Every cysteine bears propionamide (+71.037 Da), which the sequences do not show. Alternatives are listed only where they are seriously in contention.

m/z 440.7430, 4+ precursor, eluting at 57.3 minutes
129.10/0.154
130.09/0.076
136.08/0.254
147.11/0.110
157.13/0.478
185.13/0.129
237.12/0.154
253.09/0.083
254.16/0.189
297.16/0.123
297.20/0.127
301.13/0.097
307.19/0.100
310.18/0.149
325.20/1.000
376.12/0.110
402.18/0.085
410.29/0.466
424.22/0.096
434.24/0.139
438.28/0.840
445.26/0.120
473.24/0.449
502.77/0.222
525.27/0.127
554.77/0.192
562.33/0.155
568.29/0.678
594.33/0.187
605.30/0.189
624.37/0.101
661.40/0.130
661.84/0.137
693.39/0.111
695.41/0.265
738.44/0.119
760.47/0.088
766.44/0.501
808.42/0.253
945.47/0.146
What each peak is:
m/z 129.10: y1-H2O
m/z 130.09: y1-NH3
m/z 136.08: Imm-Y
m/z 147.11: y1
m/z 157.13: internal AI-CO
m/z 185.13: internal AI
m/z 253.09: internal HD
m/z 254.16: b2
m/z 297.20: a3
m/z 301.13: internal YH
m/z 307.19: b3-H2O
m/z 310.18: y2
m/z 325.20: b3
m/z 402.18: internal TYH
m/z 410.29: a4
m/z 424.22: y3
m/z 438.28: b4
m/z 473.24: y8++
m/z 554.77: y9++
m/z 594.33: y5
m/z 605.30: y10++
m/z 661.84: y11++
m/z 693.39: y6
m/z 808.42: y7
m/z 945.47: y8
Assignment: RPAILTYHDVGLNYK
How sure: 0.99
Lower-ranked matches: none close
PTMs: none | Theoretical neutral mass: 1758.9417 Da | Intensity explained: 67% | Bond coverage: 12 of 14 | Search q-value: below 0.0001 | Neutral mass: 1758.943 Da | Order not shown by the fragments: R1-P2, G11-L12

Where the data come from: Sample species: Bos taurus. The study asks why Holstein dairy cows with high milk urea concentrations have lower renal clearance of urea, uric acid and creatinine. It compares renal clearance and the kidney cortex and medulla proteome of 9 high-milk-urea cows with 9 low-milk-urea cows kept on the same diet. Sample details: strain: German Holstein; material: kidney cortex and medulla; medium: total mixed ration, 15% crude protein. Digestion enzyme: trypsin. Spectrometer: Q Exactive HF.